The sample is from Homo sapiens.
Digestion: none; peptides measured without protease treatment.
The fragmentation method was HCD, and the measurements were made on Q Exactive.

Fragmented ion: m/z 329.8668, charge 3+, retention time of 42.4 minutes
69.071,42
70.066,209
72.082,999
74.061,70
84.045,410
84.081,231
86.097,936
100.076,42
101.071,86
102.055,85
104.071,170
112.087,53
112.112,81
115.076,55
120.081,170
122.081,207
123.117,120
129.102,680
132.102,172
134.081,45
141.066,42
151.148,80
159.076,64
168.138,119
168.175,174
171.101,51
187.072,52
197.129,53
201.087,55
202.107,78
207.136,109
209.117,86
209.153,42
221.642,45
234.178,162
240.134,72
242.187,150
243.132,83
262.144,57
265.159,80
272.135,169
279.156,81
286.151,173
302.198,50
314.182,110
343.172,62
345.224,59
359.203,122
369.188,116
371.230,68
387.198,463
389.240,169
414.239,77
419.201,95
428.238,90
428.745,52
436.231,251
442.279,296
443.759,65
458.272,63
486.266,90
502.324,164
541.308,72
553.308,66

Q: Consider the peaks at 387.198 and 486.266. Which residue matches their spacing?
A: The residue matching the gap of 99.068 is valine (V), residue mass 99.068.

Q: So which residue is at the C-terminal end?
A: Leucine or isoleucine, L/I.

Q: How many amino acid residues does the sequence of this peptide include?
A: Length: 8 residues.

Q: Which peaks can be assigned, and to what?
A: 72.082 [immonium V] | 86.097 [immonium L/I] | 387.198 [b3] | 84.045 [immonium E-18] | 84.081 [immonium K-17] | 286.151 [b2] | 132.102 [y1] | 389.240 [y3] | 502.324 [y4] | 359.203 [a3] | 369.188 [b3-18] | 486.266 [b4] | 102.055 [immonium E] | 243.132 [y2-18] | 74.061 [immonium T] | 371.230 [y3-18] | 458.272 [a4] | 112.087 [immonium R-17] | 428.745 [b7(2+)]

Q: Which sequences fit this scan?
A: RETVIKEL
ID confidence: very high, 99%

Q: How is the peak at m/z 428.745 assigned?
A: The peak at m/z 428.745 belongs to b7(2+), i.e. the first 7 residues (RETVIKE), charge 2+.